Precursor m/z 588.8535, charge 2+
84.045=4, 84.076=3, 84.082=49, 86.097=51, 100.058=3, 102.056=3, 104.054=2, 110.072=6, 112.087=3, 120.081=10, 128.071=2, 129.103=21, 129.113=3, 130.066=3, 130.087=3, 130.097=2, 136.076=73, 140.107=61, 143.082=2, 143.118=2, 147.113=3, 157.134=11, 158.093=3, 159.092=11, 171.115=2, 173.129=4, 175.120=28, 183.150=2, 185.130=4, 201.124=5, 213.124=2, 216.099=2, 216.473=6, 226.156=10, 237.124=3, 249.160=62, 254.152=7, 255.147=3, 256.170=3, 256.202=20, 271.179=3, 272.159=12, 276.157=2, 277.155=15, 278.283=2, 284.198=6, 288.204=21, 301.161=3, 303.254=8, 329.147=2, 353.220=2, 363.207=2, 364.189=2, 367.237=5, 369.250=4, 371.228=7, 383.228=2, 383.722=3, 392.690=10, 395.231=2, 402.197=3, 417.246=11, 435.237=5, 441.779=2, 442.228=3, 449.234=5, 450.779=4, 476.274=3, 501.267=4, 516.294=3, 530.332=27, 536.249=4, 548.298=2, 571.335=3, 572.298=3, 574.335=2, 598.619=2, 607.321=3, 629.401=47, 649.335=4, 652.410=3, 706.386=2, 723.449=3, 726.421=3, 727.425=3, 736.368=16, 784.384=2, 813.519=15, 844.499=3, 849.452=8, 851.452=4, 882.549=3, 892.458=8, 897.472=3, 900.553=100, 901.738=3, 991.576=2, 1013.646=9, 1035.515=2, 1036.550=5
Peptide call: YLSK[+56.0262]VLELR 0.90
Modifications: propionylation on K4
Matched intensity: 58%
Bond coverage: 8 of 8
Source protein: UPF0235 protein C15orf40 (C15orf40, Q8WUR7)
Position in protein: 106-114
Species: Homo sapiens
Ions assigned:
* 900.553 = y7
* 136.076 = imm. Y
* 249.160 = a2
* 86.097 = imm. L/I
* 629.401 = y5
* 175.120 = y1
* 530.332 = y4
* 288.204 = y2
* 256.202 = int. K[+56.0262]V-CO
* 277.155 = b2
* 813.519 = y6
* 272.159 = int. SK[+56.0262]
* 417.246 = y3
* 1013.646 = y8
* 371.228 = int. SK[+56.0262]V
* 254.152 = int. SK[+56.0262]-H2O
* 284.198 = int. K[+56.0262]V
* 201.124 = int. LS
* 84.045 = imm. E-H2O
* 450.779 = y7^2
* 173.129 = int. LS-CO
* 102.056 = imm. E
* 882.549 = y7-H2O
* 271.179 = y2-NH3
* 158.093 = y1-NH3
* 112.087 = imm. R-NH3
* 129.113 = imm. R
* 353.220 = int. SK[+56.0262]V-H2O
* 364.189 = b3
* 441.779 = y7-H2O^2

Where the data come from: Source organism: Homo sapiens. The sample: strain: U2OS; material: cells (histone gel bands from total extract). Enzymatic digestion was performed using trypsin. The peptide ions were fragmented by HCD; the mass spectrometer was Q Exactive HF.